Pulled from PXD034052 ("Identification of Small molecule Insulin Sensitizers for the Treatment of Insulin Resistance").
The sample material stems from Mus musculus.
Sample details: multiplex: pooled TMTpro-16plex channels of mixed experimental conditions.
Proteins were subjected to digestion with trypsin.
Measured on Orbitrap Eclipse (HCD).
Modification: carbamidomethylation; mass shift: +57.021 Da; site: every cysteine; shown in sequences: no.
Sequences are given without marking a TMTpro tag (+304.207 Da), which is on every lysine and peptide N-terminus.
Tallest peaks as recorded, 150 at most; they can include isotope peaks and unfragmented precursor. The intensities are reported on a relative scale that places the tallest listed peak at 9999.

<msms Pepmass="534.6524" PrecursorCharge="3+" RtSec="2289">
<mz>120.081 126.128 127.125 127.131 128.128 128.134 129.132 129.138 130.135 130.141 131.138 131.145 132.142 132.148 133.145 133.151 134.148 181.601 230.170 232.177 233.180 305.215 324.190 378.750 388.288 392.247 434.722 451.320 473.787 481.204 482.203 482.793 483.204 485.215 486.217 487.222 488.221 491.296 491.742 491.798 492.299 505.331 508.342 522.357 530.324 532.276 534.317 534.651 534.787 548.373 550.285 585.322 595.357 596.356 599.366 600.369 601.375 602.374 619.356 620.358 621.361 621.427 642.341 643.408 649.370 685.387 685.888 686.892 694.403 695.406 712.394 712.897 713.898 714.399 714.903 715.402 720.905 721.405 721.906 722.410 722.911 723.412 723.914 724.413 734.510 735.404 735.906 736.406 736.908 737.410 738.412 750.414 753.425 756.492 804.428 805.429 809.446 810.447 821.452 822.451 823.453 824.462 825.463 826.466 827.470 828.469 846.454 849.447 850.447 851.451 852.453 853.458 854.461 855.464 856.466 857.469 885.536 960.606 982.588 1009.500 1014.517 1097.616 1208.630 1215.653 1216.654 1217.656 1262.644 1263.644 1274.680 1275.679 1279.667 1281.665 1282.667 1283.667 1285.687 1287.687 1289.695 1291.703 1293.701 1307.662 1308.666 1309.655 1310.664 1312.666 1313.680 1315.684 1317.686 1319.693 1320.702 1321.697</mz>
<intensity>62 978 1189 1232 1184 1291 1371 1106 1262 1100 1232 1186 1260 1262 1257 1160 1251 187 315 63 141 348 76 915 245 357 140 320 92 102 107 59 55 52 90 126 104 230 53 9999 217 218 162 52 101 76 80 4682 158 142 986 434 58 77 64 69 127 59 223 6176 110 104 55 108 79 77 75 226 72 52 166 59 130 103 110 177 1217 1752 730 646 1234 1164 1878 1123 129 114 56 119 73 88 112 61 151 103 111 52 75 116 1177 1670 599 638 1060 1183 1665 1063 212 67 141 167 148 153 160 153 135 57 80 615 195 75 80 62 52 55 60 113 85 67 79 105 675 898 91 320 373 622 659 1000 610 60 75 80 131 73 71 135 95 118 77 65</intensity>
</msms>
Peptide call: no confident match
Observed mass: 1600.935 Da